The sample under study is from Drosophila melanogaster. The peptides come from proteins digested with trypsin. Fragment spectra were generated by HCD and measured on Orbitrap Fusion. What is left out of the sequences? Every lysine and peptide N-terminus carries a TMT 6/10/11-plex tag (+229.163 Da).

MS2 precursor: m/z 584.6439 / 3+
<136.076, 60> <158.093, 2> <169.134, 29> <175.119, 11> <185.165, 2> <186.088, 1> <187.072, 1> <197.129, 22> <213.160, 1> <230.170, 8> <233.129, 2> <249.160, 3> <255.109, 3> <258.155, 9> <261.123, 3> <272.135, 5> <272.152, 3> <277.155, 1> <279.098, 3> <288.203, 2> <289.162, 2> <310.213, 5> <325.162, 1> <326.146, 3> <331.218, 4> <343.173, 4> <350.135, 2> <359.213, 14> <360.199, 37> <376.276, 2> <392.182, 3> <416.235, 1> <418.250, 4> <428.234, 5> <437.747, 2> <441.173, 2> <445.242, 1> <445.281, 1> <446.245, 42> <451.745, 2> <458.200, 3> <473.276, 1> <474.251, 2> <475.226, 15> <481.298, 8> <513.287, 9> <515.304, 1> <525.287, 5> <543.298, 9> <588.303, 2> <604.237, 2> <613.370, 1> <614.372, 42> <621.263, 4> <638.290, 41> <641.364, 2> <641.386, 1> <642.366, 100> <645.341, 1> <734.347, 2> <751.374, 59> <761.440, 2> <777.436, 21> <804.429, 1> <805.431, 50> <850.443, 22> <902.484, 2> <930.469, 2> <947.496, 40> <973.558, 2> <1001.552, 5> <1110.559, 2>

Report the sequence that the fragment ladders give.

Precursor at m/z 584.6439 and 3+, hence neutral mass 1750.910 Da.

Reading from the C-terminal end, the y series starts at water plus a proton (19.018):
y1 175.119: +156.101 = R
y2 289.162: +114.043 = N
y3 360.199: +71.037 = A
y4 475.226: +115.027 = D
y5 638.290: +163.064 = Y
y6 751.374: +113.084 = L/I
y7 850.443: +99.069 = V
y8 947.496: +97.053 = P
y9 1110.559: +163.063 = Y
Delta (MH+ - last y): 641.36 = a gap, left open

With a proton (1.007) as the starting point, the b ladder from the N-terminus reads:
b1 359.213: +358.206 = E with the terminal +229.16
b2 446.245: +87.032 = S
b3 543.298: +97.053 = P
b4 642.366: +99.068 = V
b5 805.431: +163.065 = Y
b6 902.484: +97.053 = P
b7 1001.552: +99.068 = V

Calculated mass 1750.909 Da; matched peptide ESPVYPVIYDANR. These steps cannot tell L from I.

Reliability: very high
Labelled peaks:
- 136.08: imm Y
- 158.09: y1-NH3
- 169.13: internal PV-CO
- 175.12: y1
- 185.17: internal VI-CO
- 186.09: internal AN
- 187.07: internal DA
- 197.13: internal PV
- 213.16: internal VI
- 230.17: tag ion
- 233.13: internal YP-CO
- 249.16: internal IY-CO
- 261.12: internal YP
- 272.14: y2-NH3
- 277.16: internal IY
- 279.10: internal YD
- 289.16: y2
- 310.21: internal PVI
- 331.22: a1
- 343.17: y3-NH3
- 350.14: internal YDA
- 359.21: b1
- 360.20: y3
- 392.18: internal IYD
- 418.25: a2
- 428.23: b2-H2O
- 446.25: b2
- 458.20: y4-NH3
- 473.28: internal YPVI
- 474.25: y8^2
- 475.23: y4
- 515.30: a3
- 525.29: b3-H2O
- 543.30: b3
- 588.30: internal PVIYD
- 614.37: a4
- 621.26: y5-NH3
- 638.29: y5
- 642.37: b4
- 734.35: y6-NH3
- 751.37: y6
- 777.44: a5
- 805.43: b5
- 850.44: y7
- 902.48: b6
- 930.47: y8-NH3
- 947.50: y8
- 973.56: a7
- 1001.55: b7
- 1110.56: y9